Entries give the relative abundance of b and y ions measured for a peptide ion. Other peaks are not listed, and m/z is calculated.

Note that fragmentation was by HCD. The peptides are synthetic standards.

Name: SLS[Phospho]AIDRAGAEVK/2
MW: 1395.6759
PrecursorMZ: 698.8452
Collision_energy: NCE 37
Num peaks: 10
147.113 100 y1
201.123 23 b2
246.181 78 y2
503.282 7 y5
515.288 14 y10²⁺
574.320 7 y6
730.421 23 y7
845.448 40 y8
958.532 38 y9
1029.569 30 y10

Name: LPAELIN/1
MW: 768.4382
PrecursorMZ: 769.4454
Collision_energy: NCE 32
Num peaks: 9
133.061 2 y1
211.144 9 b2
246.145 5 y2
282.181 10 b3
359.229 1 y3
411.224 100 b4
524.308 60 b5
637.392 10 b6
656.361 6 y6

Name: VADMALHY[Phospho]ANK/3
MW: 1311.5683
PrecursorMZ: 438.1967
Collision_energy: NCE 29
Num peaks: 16
147.113 41 y1
171.113 31 b2
261.156 13 y2
286.140 2 b3
332.193 8 y3
356.644 17 y5²⁺
413.186 19 y6²⁺
448.705 34 y7²⁺
514.225 47 y8²⁺
571.739 63 y9²⁺
575.223 36 y4
607.257 100 y10²⁺
712.281 74 y5
825.365 44 y6
896.403 33 y7
1027.443 4 y8

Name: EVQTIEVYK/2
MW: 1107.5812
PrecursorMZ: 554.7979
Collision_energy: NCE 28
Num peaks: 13
147.113 14 y1
229.118 17 b2
310.176 34 y2
357.177 6 b3
409.245 20 y3
440.742 17 y7²⁺
458.225 2 b4
490.277 4 y8²⁺
538.287 61 y4
571.309 3 b5
651.371 39 y5
752.419 100 y6
880.477 66 y7

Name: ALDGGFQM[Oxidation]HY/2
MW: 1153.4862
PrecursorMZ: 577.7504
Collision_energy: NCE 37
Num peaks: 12
182.081 10 y1
185.128 47 b2
300.155 8 b3
319.140 100 y2
371.155 3 y5²⁺
428.176 2 y7²⁺
466.175 26 y3
594.234 9 y4
741.302 8 y5
798.324 8 y6
855.345 18 y7
970.372 22 y8

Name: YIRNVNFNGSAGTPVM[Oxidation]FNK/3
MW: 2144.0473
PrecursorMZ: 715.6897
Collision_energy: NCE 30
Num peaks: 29
131.081 4 y2²⁺
147.113 11 y1
261.156 10 y2
376.194 38 y6²⁺
380.709 4 b6²⁺
408.224 13 y3
426.718 3 y7²⁺
433.256 6 b3
454.243 11 b7²⁺
511.264 8 b8²⁺
539.775 22 b9²⁺
555.260 19 y4
618.810 3 b11²⁺
646.367 19 b5
654.328 7 y5
751.381 100 y6
760.410 45 b6
852.428 16 y7
907.478 28 b7
909.450 56 y8
934.957 16 y17²⁺
980.487 28 y9
1021.521 16 b8
1067.519 8 y10
1078.543 12 b9
1124.541 12 y11
1165.575 11 b10
1238.583 6 y12
1293.633 3 b12

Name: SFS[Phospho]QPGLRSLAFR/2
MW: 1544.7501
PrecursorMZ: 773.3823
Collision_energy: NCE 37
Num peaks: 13
175.119 100 y1
235.108 20 b2
375.224 3 y6²⁺
393.224 12 y3
431.767 3 y7²⁺
460.277 3 y8²⁺
506.309 13 y4
508.804 97 y9²⁺
572.833 50 y10²⁺
593.341 40 y5
749.442 2 y6
919.547 2 y8
1016.600 11 y9

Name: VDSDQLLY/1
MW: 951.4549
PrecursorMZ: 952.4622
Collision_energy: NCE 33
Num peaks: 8
182.081 7 y1
215.103 57 b2
295.165 12 y2
302.135 33 b3
417.162 64 b4
545.220 88 b5
658.304 100 b6
771.388 20 b7

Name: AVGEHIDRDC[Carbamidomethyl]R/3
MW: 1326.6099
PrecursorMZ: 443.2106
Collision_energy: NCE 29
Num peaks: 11
171.113 7 b2
175.119 2 y1
303.642 2 y4²⁺
335.150 29 y2
417.698 3 y6²⁺
450.177 1 y3
486.227 13 y7²⁺
550.749 3 y8²⁺
579.259 100 y9²⁺
606.278 3 y4
628.794 11 y10²⁺

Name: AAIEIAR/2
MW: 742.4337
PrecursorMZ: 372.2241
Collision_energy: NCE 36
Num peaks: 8
143.081 21 b2
175.119 66 y1
246.156 18 y2
256.166 2 b3
359.240 58 y3
488.283 100 y4
601.367 34 y5
672.404 8 y6

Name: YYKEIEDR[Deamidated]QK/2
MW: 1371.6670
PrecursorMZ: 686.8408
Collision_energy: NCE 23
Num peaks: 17
147.113 10 y1
275.171 22 y2
327.134 16 b2
432.257 19 y3
455.229 13 b3
523.777 100 y8²⁺
547.283 18 y4
549.759 2 b8²⁺
584.271 27 b4
605.309 26 y9²⁺
676.326 23 y5
697.356 15 b5
789.410 27 y6
826.398 13 b6
918.453 43 y7
941.425 18 b7
1046.548 25 y8

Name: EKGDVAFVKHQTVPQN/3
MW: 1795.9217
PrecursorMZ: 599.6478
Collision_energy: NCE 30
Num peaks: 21
133.061 36 y1
258.145 2 b2
261.119 9 y2
315.166 2 b3
358.172 100 y3
430.193 5 b4
457.241 4 y4
529.262 4 b5
556.298 3 b10²⁺
599.322 35 y10²⁺
620.328 4 b11²⁺
670.852 10 b12²⁺
684.375 2 y12²⁺
720.386 51 b13²⁺
747.367 3 b7
768.912 3 b14²⁺
770.399 8 y14²⁺
823.406 1 y7
832.941 11 b15²⁺
846.436 4 b8
1439.764 1 b13

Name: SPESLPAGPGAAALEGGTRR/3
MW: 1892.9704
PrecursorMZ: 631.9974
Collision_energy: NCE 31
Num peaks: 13
175.119 2 y1
185.092 5 b2
314.135 6 b3
401.167 6 b4
514.251 3 b5
546.311 1 y5
578.315 3 y12²⁺
606.826 6 y13²⁺
642.344 4 y14²⁺
690.871 100 y15²⁺
747.413 7 y16²⁺
790.929 11 y17²⁺
855.450 6 y18²⁺